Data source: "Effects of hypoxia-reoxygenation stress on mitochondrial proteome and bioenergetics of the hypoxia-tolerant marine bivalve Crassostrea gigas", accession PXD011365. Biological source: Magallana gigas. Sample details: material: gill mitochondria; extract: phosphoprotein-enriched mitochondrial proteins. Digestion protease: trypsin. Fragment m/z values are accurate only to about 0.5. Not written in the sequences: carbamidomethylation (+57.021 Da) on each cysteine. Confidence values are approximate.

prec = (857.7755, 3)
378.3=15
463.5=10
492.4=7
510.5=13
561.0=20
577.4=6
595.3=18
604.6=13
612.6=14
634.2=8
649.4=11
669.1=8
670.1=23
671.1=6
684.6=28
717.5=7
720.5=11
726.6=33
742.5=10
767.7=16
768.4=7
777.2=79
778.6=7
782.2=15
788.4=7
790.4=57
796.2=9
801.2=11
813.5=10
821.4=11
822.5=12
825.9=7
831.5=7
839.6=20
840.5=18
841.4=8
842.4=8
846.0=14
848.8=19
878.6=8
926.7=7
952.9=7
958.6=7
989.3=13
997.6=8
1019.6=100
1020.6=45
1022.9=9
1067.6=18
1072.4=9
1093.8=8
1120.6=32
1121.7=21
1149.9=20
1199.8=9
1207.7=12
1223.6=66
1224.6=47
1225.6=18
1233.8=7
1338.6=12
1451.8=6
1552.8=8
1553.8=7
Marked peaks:
- 649.4: y5
- 720.5: y6 +A
- 821.4: y7 +T
- 1019.6: y9 +PT
- 510.5: y9(2+)
- 1120.6: y10 +T
- 561.0: y10(2+)
- 1233.8: y11 +I
- 989.3: y18(2+)
- 595.3: b6
- 878.6: b9 +PSV
- 1207.7: b12 +TEV
- 604.6: b12(2+)
- 1338.6: b13 +M
- 670.1: b13(2+)
- 1451.8: b14 +I
- 726.6: b14(2+)
- 1552.8: b15 +T
- 777.2: b15(2+)
- 926.7: b18(2+) +PTT
- 1149.9: b22(2+)
- 577.4: b6-H2O
- 717.5: b14-H2O(2+)
- 952.9: b19-H2O(2+)
- 1020.6: y9+i
- 1121.7: y10+i
- 1553.8: b15+i
Top candidate: ANPPSQPSVTEVMITPTTADFIVR
Confidence in the match: 90%
Mods: none
Calculated mass: 2570.3050 Da
Bond coverage: 10 of 23
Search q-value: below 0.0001
Neutral mass: 2570.305 Da
Order not fixed by the main ion series: A1-Q6, P7-V9, T10-V12, P16-T17, D20-I22, V23-R24